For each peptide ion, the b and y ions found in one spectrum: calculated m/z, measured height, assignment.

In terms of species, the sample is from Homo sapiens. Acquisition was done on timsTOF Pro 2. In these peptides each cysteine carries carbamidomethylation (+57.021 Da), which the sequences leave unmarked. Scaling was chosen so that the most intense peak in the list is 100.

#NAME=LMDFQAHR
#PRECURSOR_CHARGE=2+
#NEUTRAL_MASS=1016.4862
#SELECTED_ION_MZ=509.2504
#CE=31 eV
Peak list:
312.178 | 26.2 y2;
360.159 | 37.5 b3;
383.215 | 28.8 y3;
511.274 | 37.9 y4;
658.342 | 32.1 y5;
773.369 | 100.0 y6;
904.409 | 64.2 y7

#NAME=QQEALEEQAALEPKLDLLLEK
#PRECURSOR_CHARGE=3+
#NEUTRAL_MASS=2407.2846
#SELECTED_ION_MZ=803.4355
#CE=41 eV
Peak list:
502.324 | 54.0 y4;
534.837 | 73.0 y9^2+;
599.358 | 44.4 y10^2+;
726.937 | 69.0 y13^2+;
790.967 | 100.0 y14^2+;
855.488 | 40.5 y15^2+;
920.009 | 50.8 y16^2+;
971.614 | 42.8 y8;
976.551 | 59.5 y17^2+;
1027.469 | 49.2 b9;
1068.666 | 31.7 y9;
1076.591 | 42.1 y19^2+;
1098.506 | 43.7 b10;
1131.597 | 22.2 b20^2+;
1140.620 | 88.9 y20^2+;
1211.590 | 40.5 b11;
1310.793 | 31.7 y11

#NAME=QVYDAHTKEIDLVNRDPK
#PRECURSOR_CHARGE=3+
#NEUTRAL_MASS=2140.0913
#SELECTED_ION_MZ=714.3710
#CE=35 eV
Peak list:
244.166 | 76.4 y2;
506.225 | 84.9 b4;
629.337 | 53.8 y5;
650.812 | 88.7 b11^2+;
663.872 | 77.3 y11^2+;
714.321 | 82.1 b6;
714.396 | 64.2 y12^2+;
728.405 | 95.3 y6;
756.888 | 72.7 b13^2+;
782.926 | 61.3 y13^2+;
815.368 | 22.6 b7;
818.444 | 18.9 y14^2+;
841.489 | 84.9 y7;
875.958 | 94.3 y15^2+;
949.474 | 96.2 b16^2+;
956.516 | 61.3 y8;
957.489 | 100.0 y16^2+;
998.000 | 53.8 b17^2+;
1007.024 | 69.8 y17^2+;
1069.600 | 44.3 y9;
1072.506 | 42.5 b9;
1185.590 | 34.9 b10;
1300.617 | 58.5 b11;
1427.785 | 41.5 y12